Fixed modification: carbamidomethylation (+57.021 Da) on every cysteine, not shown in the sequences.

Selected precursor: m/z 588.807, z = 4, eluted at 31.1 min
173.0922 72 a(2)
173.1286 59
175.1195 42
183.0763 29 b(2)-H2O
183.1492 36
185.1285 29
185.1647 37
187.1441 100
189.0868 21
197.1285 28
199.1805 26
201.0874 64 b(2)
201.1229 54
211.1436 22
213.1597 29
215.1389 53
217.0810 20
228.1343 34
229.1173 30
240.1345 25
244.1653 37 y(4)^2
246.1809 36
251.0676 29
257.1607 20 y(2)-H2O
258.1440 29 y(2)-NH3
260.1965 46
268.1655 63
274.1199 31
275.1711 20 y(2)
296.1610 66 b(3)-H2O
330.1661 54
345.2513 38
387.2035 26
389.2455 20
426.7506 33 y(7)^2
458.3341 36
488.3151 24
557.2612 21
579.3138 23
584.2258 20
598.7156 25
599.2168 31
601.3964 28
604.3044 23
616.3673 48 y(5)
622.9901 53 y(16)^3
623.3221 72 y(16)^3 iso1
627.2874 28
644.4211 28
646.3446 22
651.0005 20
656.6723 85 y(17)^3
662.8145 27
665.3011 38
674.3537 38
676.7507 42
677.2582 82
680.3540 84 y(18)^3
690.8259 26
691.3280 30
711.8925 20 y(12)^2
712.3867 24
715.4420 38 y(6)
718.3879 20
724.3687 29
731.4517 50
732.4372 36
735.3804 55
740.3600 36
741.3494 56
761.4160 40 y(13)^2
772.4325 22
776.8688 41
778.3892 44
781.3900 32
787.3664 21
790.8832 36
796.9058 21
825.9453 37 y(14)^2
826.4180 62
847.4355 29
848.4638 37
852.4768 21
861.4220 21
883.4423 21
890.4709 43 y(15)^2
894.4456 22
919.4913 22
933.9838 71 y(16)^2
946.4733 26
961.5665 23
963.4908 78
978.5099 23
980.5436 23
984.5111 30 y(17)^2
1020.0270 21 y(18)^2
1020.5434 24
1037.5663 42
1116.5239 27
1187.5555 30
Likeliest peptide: EAIATSEEVGRDLEHVEVLQK, 0.99
Molecular formula: C100H166N28O37 | Theoretical neutral mass: 2351.1969 Da | Cleavages seen: 13 of 20 | Neutral mass: 2351.199 Da

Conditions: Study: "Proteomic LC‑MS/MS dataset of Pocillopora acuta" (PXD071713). Sample from Pocillopora acuta. The sample: material: whole larvae (pool of 10); time: planula larva. The digest was prepared with trypsin. Fragmentation: HCD; instrument: Q Exactive HF.